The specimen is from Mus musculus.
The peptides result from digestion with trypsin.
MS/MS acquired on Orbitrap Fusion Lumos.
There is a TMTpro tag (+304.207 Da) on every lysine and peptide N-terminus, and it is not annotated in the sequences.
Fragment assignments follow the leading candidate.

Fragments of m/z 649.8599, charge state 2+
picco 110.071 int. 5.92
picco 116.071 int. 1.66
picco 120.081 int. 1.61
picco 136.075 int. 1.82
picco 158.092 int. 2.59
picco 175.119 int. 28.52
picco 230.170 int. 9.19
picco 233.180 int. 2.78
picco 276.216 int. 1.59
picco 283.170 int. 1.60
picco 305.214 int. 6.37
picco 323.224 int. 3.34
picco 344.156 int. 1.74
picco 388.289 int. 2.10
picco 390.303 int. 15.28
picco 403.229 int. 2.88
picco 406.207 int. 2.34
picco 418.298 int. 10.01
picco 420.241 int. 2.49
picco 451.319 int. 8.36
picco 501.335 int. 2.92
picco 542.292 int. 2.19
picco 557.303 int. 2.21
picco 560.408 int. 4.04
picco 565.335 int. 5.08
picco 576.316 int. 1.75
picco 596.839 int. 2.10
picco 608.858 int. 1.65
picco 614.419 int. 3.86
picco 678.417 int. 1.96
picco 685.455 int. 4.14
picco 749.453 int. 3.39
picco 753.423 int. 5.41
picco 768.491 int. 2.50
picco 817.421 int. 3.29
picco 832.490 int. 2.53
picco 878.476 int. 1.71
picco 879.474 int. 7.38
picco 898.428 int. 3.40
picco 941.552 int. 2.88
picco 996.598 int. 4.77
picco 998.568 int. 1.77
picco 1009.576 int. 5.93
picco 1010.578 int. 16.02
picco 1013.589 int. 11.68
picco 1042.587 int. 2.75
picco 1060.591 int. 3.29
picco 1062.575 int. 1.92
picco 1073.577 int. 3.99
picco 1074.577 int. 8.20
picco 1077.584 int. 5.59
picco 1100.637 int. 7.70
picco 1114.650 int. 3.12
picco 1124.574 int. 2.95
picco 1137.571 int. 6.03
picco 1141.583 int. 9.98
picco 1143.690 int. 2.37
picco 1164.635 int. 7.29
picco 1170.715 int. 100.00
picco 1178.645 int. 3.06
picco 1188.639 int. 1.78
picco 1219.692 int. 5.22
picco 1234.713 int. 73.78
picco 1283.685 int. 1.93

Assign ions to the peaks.
y1 175.119 | y3 403.229 | b1 418.298 | b2 565.335 | b3 678.417 | b4 749.453 | b6 1009.576 | y1-NH3 158.092 | y5-CH4SO 557.303 | y7-CH4SO 817.421 | b2-CH4SO 501.335 | b3-CH4SO 614.419 | b4-CH4SO 685.455 | b5-CH4SO 832.490 | b5-H2O 878.476 | a1 390.303 | cleaved tag 305.214

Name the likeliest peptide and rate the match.
1. IM(ox)IAM(ox)LDR (very high, 99%)

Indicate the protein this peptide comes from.
Grancalcin (Gca, Q8VC88), residues 99 to 106.

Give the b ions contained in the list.
b1, b2, b3, b4 and b6.

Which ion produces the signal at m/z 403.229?
At m/z 403.229: y3, corresponding to the last 3 residues (LDR), charge 1+.

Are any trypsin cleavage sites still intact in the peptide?
It has none.